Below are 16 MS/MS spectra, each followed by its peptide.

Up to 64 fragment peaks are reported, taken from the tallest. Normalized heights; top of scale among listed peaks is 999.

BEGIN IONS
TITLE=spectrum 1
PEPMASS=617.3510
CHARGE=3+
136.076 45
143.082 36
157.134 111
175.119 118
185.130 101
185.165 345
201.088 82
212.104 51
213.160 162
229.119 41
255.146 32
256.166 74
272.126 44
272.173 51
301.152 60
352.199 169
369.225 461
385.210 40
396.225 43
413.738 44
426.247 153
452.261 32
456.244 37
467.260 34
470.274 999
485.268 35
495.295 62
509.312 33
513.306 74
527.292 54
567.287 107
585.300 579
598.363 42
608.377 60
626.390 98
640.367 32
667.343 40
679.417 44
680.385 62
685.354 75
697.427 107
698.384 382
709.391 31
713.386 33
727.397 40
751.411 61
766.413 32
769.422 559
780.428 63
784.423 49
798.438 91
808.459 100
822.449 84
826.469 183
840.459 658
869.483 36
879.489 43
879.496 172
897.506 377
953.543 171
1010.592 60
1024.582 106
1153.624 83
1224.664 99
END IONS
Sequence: VLGTAALAEAIAALDTPPR (very high, 99%)
Assigned peaks: int(AA) 143.082, int(AL-CO) 157.134, y1 175.119, int(AL) 185.130, a2 185.165, int(AE) 201.088, b2 213.160, int(LD) 229.119, y2-NH3 255.146, int(AAL) 256.166, int(AEA) 272.126, y2 272.173, int(GTAA) 301.152, y3-NH3 352.199, y3 369.225, int(ALAE) 385.210, y4-H2O 452.261, y4 470.274, b6-H2O 495.295, b6 513.306, y5-H2O 567.287, y5 585.300, b7-H2O 608.377, b7 626.390, b8-H2O 679.417, b8 697.427, y6 698.384, y7-H2O 751.411, y7 769.422, b9-H2O 808.459, y8-H2O 822.449, b9 826.469, y8 840.459, b10-H2O 879.496, b10 897.506, y9 953.543, b11 1010.592, y10 1024.582, y11 1153.624, y12 1224.664

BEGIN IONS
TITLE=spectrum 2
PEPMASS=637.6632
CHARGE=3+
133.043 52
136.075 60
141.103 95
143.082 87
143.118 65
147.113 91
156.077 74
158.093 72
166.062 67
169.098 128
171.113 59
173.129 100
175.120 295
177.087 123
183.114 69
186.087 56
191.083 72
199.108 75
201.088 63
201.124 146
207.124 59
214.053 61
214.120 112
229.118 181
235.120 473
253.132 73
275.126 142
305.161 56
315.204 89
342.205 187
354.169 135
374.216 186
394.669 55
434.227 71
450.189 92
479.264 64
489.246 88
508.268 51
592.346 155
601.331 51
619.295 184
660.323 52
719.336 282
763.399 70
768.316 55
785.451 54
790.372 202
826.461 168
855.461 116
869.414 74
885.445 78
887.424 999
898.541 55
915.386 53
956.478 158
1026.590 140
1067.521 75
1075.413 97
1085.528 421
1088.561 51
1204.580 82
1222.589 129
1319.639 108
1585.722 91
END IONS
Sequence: LDLIHPHPTPATEDAQR (very high, 99%)
Assigned peaks: int(PA-CO) 141.103, y1-NH3 158.093, int(PA) 169.098, int(PT-CO) 171.113, y1 175.120, int(PT) 199.108, a2 201.124, int(HP-CO) 207.124, b2 229.118, int(HP) 235.120, b3 342.205, y3 374.216, int(DLIH) 479.264, y4 489.246, b5 592.346, y12 2+ 660.323, y6 719.336, y7 790.372, b7 826.461, y8-H2O 869.414, y8 887.424, y10-H2O 1067.521, y10 1085.528, y11-H2O 1204.580, y11 1222.589, y12 1319.639

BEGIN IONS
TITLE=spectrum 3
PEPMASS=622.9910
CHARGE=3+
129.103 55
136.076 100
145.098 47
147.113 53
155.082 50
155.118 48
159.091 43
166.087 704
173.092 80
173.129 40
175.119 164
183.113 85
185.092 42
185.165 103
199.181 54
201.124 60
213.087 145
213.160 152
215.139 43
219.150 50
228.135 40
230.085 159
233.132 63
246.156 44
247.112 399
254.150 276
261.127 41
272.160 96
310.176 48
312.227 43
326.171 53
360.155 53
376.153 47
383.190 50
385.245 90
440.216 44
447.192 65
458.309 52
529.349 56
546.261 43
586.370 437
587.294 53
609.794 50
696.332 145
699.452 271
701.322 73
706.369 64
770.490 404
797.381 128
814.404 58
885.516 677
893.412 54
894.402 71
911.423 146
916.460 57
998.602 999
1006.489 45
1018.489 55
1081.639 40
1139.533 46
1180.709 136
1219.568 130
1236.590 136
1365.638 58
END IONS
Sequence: ATVLVFPDLNTGNNTYK (very high, 99%)
Assigned peaks: y1-H2O 129.103, imm Y 136.076, a2 145.098, y1 147.113, b2-H2O 155.082, b2 173.092, b3-H2O 254.150, b3 272.160, y2 310.176, int(VLV) 312.227, int(PDL) 326.171, int(FPD) 360.155, b4 385.245, int(PDLN) 440.216, y11-H2O 2+ 609.794, y6 696.332, y7 797.381, y8-H2O 893.412, y8-NH3 894.402, y8 911.423, y9-H2O 1006.489, y10 1139.533, y11-NH3 1219.568, y11 1236.590, y12-H2O 1365.638

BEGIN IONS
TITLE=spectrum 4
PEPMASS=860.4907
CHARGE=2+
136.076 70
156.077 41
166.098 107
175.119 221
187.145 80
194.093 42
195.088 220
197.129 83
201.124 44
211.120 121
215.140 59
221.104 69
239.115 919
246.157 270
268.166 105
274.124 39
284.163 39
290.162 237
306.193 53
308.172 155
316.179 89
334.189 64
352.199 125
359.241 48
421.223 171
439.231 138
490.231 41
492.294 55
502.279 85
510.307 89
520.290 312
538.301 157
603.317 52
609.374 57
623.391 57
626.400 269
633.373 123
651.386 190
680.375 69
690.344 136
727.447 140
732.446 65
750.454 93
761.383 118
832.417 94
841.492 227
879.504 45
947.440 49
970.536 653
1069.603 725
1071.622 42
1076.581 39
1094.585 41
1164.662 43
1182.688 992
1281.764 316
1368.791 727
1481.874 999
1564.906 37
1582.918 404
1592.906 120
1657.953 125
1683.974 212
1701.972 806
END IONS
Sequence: HTLSVLVENTPGILAR (very high, 99%)
Assigned peaks: y1 175.119, int(TL-CO) 187.145, int(TL-H2O) 197.129, int(LS) 201.124, a2 211.120, int(TL) 215.140, b2-H2O 221.104, b2 239.115, y2 246.157, int(PGI) 268.166, b3-H2O 334.189, b3 352.199, y3 359.241, b4-H2O 421.223, b4 439.231, a5 510.307, b5-H2O 520.290, b5 538.301, y6-NH3 609.374, a6 623.391, y6 626.400, b6-H2O 633.373, b6 651.386, y7 727.447, b7-H2O 732.446, b7 750.454, y8 841.492, b8 879.504, y9 970.536, y10 1069.603, b10-H2O 1076.581, b10 1094.585, y11 1182.688, y12 1281.764, y13 1368.791, y14 1481.874, y15-H2O 1564.906, y15 1582.918

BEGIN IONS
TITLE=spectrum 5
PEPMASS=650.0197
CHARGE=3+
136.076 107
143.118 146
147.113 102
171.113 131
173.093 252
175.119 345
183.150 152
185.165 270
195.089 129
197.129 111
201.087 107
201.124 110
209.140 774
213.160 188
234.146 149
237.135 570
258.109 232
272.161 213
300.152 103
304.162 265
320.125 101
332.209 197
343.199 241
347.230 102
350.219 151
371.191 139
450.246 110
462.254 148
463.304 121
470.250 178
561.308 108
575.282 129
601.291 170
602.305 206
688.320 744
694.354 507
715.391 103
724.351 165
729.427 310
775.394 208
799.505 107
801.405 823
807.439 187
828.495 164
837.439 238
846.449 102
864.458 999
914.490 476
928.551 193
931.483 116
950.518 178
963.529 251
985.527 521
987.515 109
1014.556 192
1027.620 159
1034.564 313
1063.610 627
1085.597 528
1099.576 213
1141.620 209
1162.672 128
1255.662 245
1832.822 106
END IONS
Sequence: HGIATVDIGVAILSMHSAR (very high, 99%)
Assigned peaks: y1 175.119, b2 195.089, int(ATV) 272.161, int(GIAT) 343.199, y4 470.250, y5 601.291, y6 688.320, b7 694.354, y7 801.405, b8 807.439, b9-H2O 846.449, b9 864.458, y8 914.490, b10 963.529, y9 985.527, b11 1034.564, y11 1141.620

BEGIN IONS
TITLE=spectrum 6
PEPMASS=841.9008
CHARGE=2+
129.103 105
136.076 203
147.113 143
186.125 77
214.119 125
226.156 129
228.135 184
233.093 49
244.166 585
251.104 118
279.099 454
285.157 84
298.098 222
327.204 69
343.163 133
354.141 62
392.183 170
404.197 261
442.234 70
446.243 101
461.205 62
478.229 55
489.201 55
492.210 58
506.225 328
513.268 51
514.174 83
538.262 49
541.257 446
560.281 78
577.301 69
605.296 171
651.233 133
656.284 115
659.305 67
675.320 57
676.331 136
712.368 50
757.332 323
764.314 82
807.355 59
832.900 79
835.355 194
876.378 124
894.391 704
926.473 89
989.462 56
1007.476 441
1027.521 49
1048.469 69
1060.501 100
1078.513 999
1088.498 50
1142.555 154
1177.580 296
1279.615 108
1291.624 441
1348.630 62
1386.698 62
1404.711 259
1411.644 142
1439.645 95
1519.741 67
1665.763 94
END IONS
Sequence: YDINVALHTDHC[Carbamidomethyl]PK (very high, 99%)
Assigned peaks: y1-H2O 129.103, imm Y 136.076, y1 147.113, int(NV-CO) 186.125, int(NV) 214.119, y2-H2O 226.156, int(IN) 228.135, y2 244.166, a2 251.104, b2 279.099, int(NVA) 285.157, int(HC[Carbamidomethyl]) 298.098, int(INV) 327.204, int(DIN) 343.163, int(HTD) 354.141, b3 392.183, y3 404.197, int(DINV) 442.234, a4 478.229, b4-NH3 489.201, b4 506.225, int(TDHC[Carbamidomethyl]) 514.174, y4 541.257, a5 577.301, b5 605.296, y5 656.284, b6-NH3 659.305, b6 676.331, y6 757.332, parent-H2O 2+ 832.900, y7-H2O 876.378, y7 894.391, b8 926.473, y8-H2O 989.462, y8 1007.476, b9 1027.521, y9-H2O 1060.501, y9 1078.513, b10 1142.555, y10 1177.580, b11 1279.615, y11 1291.624, y12-H2O 1386.698, y12 1404.711, a12 1411.644, b12 1439.645, y13 1519.741

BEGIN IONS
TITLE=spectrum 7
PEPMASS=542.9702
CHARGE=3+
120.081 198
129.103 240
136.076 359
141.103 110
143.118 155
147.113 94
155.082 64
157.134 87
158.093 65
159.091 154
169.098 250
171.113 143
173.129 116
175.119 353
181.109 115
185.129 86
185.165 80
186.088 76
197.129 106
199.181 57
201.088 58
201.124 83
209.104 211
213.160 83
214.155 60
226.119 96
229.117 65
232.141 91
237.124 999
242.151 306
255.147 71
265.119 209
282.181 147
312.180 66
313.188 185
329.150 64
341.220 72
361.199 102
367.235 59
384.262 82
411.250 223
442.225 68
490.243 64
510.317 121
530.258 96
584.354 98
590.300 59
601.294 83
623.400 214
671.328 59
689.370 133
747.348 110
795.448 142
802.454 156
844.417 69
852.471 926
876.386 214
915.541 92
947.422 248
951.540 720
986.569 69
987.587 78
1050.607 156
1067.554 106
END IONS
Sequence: TYAGLAVVGGDLVVHR (very high, 99%)
Assigned peaks: imm Y 136.076, int(GL-CO) 143.118, int(LA-CO) 157.134, y1-NH3 158.093, int(GL) 171.113, y1 175.119, int(LA) 185.129, int(LV-CO) 185.165, int(DL-CO) 201.124, int(LV) 213.160, int(DL) 229.117, a2 237.124, int(AGL) 242.151, b2 265.119, y2 312.180, int(AGLA) 313.188, int(GLAV) 341.220, y3 411.250, y4 510.317, y5 623.400, y7 795.448, y8 852.471, y9 951.540, y10 1050.607

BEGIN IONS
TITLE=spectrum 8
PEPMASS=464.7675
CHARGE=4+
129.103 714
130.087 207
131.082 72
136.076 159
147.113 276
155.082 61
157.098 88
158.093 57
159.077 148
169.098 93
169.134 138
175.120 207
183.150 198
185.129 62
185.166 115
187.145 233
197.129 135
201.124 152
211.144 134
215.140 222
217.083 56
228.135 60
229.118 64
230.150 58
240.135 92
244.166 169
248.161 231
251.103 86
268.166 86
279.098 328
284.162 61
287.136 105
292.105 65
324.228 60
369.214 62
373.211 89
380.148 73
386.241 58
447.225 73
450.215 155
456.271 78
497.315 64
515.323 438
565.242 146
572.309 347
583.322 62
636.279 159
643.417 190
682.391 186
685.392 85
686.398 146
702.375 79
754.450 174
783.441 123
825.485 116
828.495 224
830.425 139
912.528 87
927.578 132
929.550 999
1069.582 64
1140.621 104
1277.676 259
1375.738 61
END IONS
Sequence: GVPIIVHEANARPGLANK (high, 90%)
Assigned peaks: a2 129.103, y1-NH3 130.087, y2 2+ 131.082, y1 147.113, b2 157.098, y11 1140.621, y12 1277.676

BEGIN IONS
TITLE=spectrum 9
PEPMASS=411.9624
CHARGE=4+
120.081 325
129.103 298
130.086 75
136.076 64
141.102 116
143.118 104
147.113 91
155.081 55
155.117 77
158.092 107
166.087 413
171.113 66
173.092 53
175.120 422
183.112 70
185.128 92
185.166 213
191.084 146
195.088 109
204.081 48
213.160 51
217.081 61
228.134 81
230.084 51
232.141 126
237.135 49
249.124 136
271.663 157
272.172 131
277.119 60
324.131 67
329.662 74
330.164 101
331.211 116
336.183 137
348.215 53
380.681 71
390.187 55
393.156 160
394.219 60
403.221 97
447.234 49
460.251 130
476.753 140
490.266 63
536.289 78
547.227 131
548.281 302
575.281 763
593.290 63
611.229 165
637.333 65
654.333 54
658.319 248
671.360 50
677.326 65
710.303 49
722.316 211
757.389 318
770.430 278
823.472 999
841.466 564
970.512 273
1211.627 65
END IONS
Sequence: KSEATGTEAVEGGRPR (very high, 99%)
Assigned peaks: y1-NH3 158.092, b3 2+ 173.092, y1 175.120, y5 2+ 271.663, y2 272.172, y6 2+ 336.183, y9-H2O 2+ 476.753, y6-NH3 654.333, y6 671.360, y7 770.430, y8 841.466, y9 970.512, y12-H2O 1211.627

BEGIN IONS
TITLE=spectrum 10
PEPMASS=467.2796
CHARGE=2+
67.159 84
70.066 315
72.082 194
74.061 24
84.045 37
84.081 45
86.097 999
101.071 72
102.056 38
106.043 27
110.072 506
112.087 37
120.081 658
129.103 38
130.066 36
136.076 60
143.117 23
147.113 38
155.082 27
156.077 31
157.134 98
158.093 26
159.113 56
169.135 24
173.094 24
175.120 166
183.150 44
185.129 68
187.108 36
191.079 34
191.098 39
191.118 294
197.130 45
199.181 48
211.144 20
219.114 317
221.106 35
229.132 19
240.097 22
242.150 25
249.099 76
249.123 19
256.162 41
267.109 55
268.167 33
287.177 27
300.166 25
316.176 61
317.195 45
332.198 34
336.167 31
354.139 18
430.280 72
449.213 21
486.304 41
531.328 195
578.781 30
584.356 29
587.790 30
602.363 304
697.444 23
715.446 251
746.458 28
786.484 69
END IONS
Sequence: FALATLAAR (very high, 99%)
Assigned peaks: imm T 74.061, imm L/I 86.097, imm R-NH3 112.087, imm F 120.081, int(AT-H2O) 155.082, int(AL-CO) 157.134, y1-NH3 158.093, int(AT) 173.094, y1 175.120, int(AL) 185.129, a2 191.118, b2 219.114, y2-NH3 229.132, y3-NH3 300.166, y3 317.195, b3 332.198, y4 430.280, y5 531.328, y6-H2O 584.356, y6 602.363, y7-H2O 697.444, y7 715.446, y8 786.484

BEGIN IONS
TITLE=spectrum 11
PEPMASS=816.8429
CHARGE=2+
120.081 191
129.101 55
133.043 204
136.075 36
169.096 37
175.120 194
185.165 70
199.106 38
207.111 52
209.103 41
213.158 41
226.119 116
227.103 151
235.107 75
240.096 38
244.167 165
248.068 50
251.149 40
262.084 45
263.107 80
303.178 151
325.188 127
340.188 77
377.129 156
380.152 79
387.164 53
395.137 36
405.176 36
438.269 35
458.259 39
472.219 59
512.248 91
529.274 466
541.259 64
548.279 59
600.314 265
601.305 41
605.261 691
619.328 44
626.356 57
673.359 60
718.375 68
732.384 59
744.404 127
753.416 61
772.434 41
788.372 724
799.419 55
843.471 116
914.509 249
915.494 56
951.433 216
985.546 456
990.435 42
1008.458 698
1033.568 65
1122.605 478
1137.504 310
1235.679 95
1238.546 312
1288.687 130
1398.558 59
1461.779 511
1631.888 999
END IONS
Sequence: FSC[Carbamidomethyl]TEGYGMAPEQR (very high, 99%)
Assigned peaks: imm F 120.081, imm C(cam) 133.043, imm Y 136.075, y1 175.120, a2 207.111, b2 235.107, y2 303.178, b3-H2O 377.129, b3 395.137, y4-NH3 512.248, y4 529.274, y5 600.314, y7 788.372, y8 951.433, y9-H2O 990.435, y9 1008.458, y10 1137.504, y11 1238.546, y12 1398.558

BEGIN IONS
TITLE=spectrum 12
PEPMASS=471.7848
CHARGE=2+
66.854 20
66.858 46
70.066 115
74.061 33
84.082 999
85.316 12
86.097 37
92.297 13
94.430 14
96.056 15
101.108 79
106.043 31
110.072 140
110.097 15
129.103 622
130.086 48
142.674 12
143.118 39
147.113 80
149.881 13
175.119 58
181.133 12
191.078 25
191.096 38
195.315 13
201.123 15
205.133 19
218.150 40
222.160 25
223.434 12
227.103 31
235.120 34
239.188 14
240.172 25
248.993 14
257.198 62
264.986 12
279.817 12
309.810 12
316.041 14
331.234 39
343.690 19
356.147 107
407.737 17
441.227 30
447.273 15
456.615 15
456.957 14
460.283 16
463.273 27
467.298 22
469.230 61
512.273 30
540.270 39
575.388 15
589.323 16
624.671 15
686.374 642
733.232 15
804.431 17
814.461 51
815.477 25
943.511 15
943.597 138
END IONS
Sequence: KKPEELAK (very high, 99%)
Assigned peaks: imm P 70.066, imm K-NH3 84.082, imm L/I 86.097, a1 101.108, y1-H2O 129.103, y1-NH3 130.086, y1 147.113, y2-NH3 201.123, y2 218.150, b2-H2O 239.188, b2-NH3 240.172, b2 257.198, y3 331.234, y6 2+ 343.690, int(PEE) 356.147, y7 2+ 407.737, y4 460.283, parent-NH3 2+ 463.273, int(PEEL) 469.230, int(PEELA) 540.270, y5 589.323, y6 686.374, y7 814.461

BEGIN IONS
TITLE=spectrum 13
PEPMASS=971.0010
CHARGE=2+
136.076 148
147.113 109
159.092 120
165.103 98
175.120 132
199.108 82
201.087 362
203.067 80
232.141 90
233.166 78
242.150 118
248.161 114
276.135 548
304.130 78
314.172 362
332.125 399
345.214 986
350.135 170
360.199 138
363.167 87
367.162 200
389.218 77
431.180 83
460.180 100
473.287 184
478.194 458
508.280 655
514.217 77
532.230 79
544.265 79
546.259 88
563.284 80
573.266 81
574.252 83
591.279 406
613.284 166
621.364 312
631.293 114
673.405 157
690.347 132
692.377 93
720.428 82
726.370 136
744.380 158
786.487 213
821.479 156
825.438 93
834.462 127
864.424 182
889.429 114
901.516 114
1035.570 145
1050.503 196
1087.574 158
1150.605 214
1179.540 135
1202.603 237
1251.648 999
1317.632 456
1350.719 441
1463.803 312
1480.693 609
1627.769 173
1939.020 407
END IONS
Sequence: DSFQLVTDDVTVLYPTK (high, 90%)
Assigned peaks: imm Y 136.076, y1 147.113, int(PT) 199.108, b2 203.067, int(QL) 242.150, y2 248.161, int(FQ) 276.135, b3-H2O 332.125, y3 345.214, b3 350.135, int(SFQ) 363.167, int(FQL) 389.218, int(VTDD) 431.180, b4-H2O 460.180, b4 478.194, y4 508.280, a5 563.284, b5-H2O 573.266, b5-NH3 574.252, b5 591.279, y5 621.364, b6 690.347, y6 720.428, y7 821.479, y9 1035.570, y10 1150.605, y11 1251.648, y12 1350.719, y13 1463.803

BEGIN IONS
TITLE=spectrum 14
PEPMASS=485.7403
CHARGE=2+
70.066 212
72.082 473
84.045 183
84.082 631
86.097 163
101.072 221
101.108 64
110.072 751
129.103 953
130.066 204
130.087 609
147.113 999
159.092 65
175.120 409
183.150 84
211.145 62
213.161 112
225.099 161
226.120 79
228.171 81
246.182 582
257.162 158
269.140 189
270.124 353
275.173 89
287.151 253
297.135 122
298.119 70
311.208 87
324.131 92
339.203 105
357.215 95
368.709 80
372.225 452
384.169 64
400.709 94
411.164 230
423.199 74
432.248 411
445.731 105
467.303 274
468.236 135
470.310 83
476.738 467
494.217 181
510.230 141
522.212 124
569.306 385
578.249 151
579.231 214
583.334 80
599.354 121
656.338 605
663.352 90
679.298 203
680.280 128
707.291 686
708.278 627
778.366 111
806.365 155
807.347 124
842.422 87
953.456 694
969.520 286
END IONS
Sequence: QWSHGEVK (very high, 99%)
Assigned peaks: imm V 72.082, imm E-H2O 84.045, imm K-NH3 84.082, a1 101.072, imm K 101.108, imm H 110.072, y1-H2O 129.103, y1-NH3 130.087, y1 147.113, imm W 159.092, int(SH) 225.099, y2-H2O 228.171, y2 246.182, b4 2+ 270.124, a2 287.151, b2-H2O 297.135, b2-NH3 298.119, int(HGE) 324.131, y3-H2O 357.215, b3-H2O 384.169, int(SHGE) 411.164, int(HGEV) 423.199, y4 432.248, parent-H2O 2+ 476.738, b4-NH3 522.212, y5 569.306, b5-H2O 578.249, b5-NH3 579.231, y6 656.338, b6-H2O 707.291, b6-NH3 708.278, b7-H2O 806.365, b7-NH3 807.347, y7 842.422

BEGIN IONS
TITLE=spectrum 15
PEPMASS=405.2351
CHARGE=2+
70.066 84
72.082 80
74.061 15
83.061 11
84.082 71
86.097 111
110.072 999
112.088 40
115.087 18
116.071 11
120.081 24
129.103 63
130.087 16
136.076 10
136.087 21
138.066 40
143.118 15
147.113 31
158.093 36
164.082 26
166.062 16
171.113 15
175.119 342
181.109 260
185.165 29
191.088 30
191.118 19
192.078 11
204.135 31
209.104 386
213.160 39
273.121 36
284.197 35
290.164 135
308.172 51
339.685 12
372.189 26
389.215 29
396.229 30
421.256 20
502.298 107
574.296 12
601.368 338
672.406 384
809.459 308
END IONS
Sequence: HAVLVDR (very high, 99%)
Assigned peaks: imm V 72.082, imm L/I 86.097, imm H 110.072, imm R-NH3 112.088, int(AV-CO) 143.118, y1-NH3 158.093, int(AV) 171.113, y1 175.119, a2 181.109, int(VL-CO) 185.165, b2 209.104, int(VL) 213.160, y2-NH3 273.121, int(AVL) 284.197, b3-H2O 290.164, b3 308.172, y3-NH3 372.189, y3 389.215, parent-H2O 2+ 396.229, b4 421.256, y4 502.298, y5 601.368, y6 672.406

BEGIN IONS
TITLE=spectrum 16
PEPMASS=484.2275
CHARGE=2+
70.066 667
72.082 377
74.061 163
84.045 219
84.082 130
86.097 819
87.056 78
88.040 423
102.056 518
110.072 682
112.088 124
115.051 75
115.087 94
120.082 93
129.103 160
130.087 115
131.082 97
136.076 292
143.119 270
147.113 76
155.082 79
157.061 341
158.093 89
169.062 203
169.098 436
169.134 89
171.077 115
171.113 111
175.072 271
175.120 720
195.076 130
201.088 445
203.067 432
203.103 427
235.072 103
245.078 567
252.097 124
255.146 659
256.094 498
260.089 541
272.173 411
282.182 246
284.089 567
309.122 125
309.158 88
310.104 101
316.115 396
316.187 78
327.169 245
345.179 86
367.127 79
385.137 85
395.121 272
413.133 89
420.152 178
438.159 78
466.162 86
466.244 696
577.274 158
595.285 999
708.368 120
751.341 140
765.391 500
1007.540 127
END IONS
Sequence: SDGLEGYAR (very high, 99%)
Assigned peaks: imm E-H2O 84.045, imm L/I 86.097, imm D 88.040, imm E 102.056, imm R-NH3 112.088, imm Y 136.076, y1-NH3 158.093, a2 175.072, y1 175.120, b2 203.067, b3 260.089, y4 466.244, y5-H2O 577.274, y5 595.285, y6 708.368, y7 765.391

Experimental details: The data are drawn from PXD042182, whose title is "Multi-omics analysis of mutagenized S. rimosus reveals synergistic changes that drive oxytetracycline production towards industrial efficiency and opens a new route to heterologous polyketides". Sample from Streptomyces rimosus subsp. rimosus. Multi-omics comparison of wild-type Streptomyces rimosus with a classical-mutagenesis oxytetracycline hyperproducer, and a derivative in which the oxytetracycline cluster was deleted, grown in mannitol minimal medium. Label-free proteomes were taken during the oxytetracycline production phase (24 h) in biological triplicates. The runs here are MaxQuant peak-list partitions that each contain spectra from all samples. Proteolysis was carried out with trypsin. Note that the instrument was Q Exactive HF. Fragments with a clear isotope pattern were recalculated as singly charged ions.